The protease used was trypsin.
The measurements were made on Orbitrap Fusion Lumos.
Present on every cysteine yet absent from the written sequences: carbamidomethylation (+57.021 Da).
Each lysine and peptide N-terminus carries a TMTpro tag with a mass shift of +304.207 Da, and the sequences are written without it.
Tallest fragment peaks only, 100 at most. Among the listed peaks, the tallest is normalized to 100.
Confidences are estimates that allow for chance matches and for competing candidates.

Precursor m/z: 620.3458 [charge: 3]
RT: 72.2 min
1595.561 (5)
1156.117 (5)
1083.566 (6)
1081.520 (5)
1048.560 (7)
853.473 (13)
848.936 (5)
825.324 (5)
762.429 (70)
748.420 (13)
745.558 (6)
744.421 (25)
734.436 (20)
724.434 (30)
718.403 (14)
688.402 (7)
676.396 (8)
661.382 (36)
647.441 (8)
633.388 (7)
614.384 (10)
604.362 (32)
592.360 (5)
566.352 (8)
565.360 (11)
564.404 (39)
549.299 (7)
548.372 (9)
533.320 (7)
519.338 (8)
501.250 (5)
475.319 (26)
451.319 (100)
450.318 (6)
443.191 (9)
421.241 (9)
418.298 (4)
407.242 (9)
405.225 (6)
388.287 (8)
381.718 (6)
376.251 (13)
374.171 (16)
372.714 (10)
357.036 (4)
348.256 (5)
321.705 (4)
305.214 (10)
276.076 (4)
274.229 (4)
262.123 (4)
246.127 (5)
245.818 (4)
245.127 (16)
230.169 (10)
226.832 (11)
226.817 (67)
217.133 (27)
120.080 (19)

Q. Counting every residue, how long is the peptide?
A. It contains 11 residues.

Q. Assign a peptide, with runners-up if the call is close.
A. AVEGTPFECLK
Confidence in the match: near certain, 99%

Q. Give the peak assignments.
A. y(1) +K (451.319), y(2) +L (564.404), y(3) +C (724.434), y(4) +E (853.473), y(6)^2 +PF (549.299), b(1) +A (376.251), b(2) +V (475.319), b(3) +E (604.362), b(4) +G (661.382), b(5) +T (762.429), b(5)-H2O (744.421), a(1) (348.256), a(4) (633.388), a(5) (734.436), internal PF-CO (217.133), internal PF (245.127), internal PFE (374.171), imm(F) (120.080), whole tag (305.214)

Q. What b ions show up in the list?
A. b1, b2, b3, b4 and b5.

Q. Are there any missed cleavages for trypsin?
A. The peptide contains none.